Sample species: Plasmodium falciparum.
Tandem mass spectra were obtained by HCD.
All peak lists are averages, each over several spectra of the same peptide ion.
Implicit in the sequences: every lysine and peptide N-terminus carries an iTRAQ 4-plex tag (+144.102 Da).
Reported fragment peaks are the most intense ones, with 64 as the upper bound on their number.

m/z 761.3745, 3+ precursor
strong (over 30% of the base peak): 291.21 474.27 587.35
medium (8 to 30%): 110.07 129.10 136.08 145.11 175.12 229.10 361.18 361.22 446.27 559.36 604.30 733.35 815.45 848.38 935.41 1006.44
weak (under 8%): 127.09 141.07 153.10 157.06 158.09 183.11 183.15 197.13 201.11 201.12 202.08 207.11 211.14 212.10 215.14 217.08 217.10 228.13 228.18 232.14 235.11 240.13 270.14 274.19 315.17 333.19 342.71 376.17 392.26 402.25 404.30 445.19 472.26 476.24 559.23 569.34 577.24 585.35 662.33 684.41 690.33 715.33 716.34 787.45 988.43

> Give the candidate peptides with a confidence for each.
SEIIPMFSNLASDEQDSVR (confidence 0.99)

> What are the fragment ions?
m/z 175.12: y1 +R
m/z 274.19: y2 +V
m/z 361.22: y3 +S
m/z 476.24: y4 +D
m/z 604.30: y5 +Q
m/z 733.35: y6 +E
m/z 848.38: y7 +D
m/z 935.41: y8 +S
m/z 1006.44: y9 +A
m/z 232.14: b1 +S
m/z 361.18: b2 +E
m/z 474.27: b3 +I
m/z 587.35: b4 +I
m/z 684.41: b5 +P
m/z 815.45: b6 +M
m/z 158.09: y1-17
m/z 715.33: y6-18
m/z 988.43: y9-18
m/z 569.34: b4-18
m/z 333.19: a2
m/z 446.27: a3
m/z 559.36: a4
m/z 787.45: a6
m/z 183.15: IP-28 internal
m/z 201.11: PM-28 internal
m/z 202.08: SN internal
m/z 207.11: FS-28 internal
m/z 211.14: IP internal
m/z 217.10: FS-18 internal
m/z 228.13: NL internal
m/z 229.10: PM internal
m/z 235.11: FS internal
m/z 315.17: SNL internal
m/z 376.17: PMF internal
m/z 577.24: PMFSN internal
m/z 690.33: PMFSNL internal
m/z 145.11: whole tag

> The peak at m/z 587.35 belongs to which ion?
What appears at m/z 587.35 is b4, namely the first 4 residues (SEII), charge 1+.

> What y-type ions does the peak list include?
y1, y2, y3, y4, y5, y6, y7, y8 and y9.

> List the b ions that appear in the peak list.
b1, b2, b3, b4, b5 and b6.